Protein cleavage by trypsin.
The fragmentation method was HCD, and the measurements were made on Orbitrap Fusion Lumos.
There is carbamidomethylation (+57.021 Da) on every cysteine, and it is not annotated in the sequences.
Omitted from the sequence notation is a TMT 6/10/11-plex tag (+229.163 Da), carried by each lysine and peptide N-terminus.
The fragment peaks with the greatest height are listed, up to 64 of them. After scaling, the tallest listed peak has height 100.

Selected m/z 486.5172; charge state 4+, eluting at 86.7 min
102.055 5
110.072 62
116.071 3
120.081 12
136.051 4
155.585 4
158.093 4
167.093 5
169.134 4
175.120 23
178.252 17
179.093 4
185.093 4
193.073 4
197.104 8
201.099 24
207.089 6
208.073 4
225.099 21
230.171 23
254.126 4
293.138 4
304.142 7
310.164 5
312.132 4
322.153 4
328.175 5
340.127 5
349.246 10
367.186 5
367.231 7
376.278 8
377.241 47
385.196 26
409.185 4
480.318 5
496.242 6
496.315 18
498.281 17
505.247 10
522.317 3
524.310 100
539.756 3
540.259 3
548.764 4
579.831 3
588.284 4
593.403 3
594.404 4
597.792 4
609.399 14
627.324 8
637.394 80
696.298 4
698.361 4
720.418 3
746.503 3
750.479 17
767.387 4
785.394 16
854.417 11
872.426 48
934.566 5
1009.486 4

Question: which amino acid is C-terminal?
The residue is arginine (R).

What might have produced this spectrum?
FFLIPSHSSAEIGH(+15.99)R - strong

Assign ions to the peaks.
y1 at 175.120, y2 at 328.175, y3 at 385.196, y4 at 498.281, y5 at 627.324, y6 at 698.361, y7 at 785.394, y8 at 872.426, y9 at 1009.486, y9 2+ at 505.247, y10 2+ at 548.764, b1 at 377.241, b2 at 524.310, b3 at 637.394, b4 at 750.479, b6 at 934.566, b8 2+ at 579.831, y1-NH3 at 158.093, y2-H2O at 310.164, y3-H2O at 367.186, y7-H2O at 767.387, y8-H2O at 854.417, y9-H2O 2+ at 496.242, y10-H2O 2+ at 539.756, y11-H2O 2+ at 588.284, a1 at 349.246, a2 at 496.315, a3 at 609.399, PS internal at 185.093, SH-CO internal at 197.104, SH-H2O internal at 207.089, SH internal at 225.099, PSH-H2O internal at 304.142, SHS internal at 312.132, PSH internal at 322.153, PSHS internal at 409.185, imm. E at 102.055, imm. H at 110.072, imm. F at 120.081, tag ion at 230.171, y10-H2O 2+ M+1 at 540.259

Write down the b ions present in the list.
b1, b2, b3, b4, b6 and b8.

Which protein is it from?
Nicotinate-nucleotide--dimethylbenzimidazole phosphoribosyltransferase (cobT, B8G2F3), residues 301 to 315.

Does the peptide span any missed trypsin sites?
Zero missed sites.

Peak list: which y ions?
y1, y2, y3, y4, y5, y6, y7, y8, y9 and y10.